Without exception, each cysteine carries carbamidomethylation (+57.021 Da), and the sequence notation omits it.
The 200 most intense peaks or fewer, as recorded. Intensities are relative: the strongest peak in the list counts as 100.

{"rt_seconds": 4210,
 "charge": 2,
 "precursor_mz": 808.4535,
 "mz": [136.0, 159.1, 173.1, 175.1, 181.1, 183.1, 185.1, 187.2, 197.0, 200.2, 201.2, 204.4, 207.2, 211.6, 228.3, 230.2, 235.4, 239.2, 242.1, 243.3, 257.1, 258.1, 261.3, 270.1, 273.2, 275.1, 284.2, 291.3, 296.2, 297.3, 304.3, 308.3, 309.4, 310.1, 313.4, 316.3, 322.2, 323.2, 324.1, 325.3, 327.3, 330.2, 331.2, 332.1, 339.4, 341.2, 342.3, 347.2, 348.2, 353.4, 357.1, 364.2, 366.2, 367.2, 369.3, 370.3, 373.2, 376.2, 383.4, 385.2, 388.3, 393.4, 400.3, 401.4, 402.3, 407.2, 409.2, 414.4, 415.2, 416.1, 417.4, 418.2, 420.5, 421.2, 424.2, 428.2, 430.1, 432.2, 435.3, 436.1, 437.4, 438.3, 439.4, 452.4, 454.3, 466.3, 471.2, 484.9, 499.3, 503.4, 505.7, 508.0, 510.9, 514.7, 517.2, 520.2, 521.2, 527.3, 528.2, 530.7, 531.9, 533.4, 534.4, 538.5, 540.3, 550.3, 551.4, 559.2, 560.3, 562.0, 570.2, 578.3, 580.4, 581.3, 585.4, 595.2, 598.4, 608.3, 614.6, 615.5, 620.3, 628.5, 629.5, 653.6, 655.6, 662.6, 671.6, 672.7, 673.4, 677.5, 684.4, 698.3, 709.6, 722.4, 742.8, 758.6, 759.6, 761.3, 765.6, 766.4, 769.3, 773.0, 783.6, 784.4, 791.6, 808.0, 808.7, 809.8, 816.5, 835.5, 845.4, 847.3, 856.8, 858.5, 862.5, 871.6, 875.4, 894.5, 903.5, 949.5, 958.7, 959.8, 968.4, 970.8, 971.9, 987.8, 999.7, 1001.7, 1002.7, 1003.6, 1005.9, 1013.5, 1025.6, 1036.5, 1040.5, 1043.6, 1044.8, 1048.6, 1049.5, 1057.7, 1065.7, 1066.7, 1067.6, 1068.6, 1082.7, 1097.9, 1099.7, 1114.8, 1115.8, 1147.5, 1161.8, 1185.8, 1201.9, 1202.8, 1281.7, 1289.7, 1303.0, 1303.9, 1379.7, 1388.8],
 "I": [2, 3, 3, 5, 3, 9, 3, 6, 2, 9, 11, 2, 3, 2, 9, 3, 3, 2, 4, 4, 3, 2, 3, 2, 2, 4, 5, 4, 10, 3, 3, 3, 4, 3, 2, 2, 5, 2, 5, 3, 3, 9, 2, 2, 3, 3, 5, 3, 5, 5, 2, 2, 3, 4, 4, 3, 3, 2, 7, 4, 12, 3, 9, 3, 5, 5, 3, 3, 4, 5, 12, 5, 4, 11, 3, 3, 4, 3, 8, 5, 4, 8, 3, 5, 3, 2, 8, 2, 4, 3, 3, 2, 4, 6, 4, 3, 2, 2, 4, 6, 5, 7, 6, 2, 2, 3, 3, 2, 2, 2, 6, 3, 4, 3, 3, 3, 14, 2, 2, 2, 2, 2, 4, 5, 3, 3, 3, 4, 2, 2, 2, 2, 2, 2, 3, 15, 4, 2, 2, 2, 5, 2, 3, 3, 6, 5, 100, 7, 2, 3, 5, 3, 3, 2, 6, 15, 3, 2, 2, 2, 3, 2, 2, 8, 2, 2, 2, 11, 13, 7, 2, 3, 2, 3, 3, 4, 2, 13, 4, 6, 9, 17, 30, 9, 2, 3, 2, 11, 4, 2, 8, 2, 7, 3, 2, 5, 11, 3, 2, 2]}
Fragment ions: y8 = 871.6 | y7 = 758.6 | y13 = 1303.0 | y11 = 1114.8 | y9 = 970.8 | y3-17 = 383.4 | y12 = 1201.9 | y10 = 1057.7 | a2 = 187.2 | y6-18 = 653.6 | y11 isotope = 1115.8 | y7 isotope = 759.6 | y12 isotope = 1202.8 | y13 isotope = 1303.9 | y6 = 671.6 | b7-18 = 628.5 | y9 isotope = 971.9
Match: LTVTSGSVLSTVAPQR
Assignment confidence: firm, 99%
Molecular formula: C69H122N20O24 | Calculated monoisotopic mass: 1614.8941 Da | Precursor error: -1.0 ppm | Explained intensity: 12% | Backbone bonds with an ion: 8 of 15 | Species: Deinococcus radiodurans | Neutral mass: 1614.892 Da | Residues the ladder does not order: L1-V3, T11-R16

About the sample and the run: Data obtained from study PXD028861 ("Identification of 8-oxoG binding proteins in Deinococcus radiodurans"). Taxon: Deinococcus radiodurans R1 = ATCC 13939 = DSM 20539. Digestion enzyme: trypsin. The peptide ions were fragmented by HCD. Fragment tolerance: 0.5 m/z.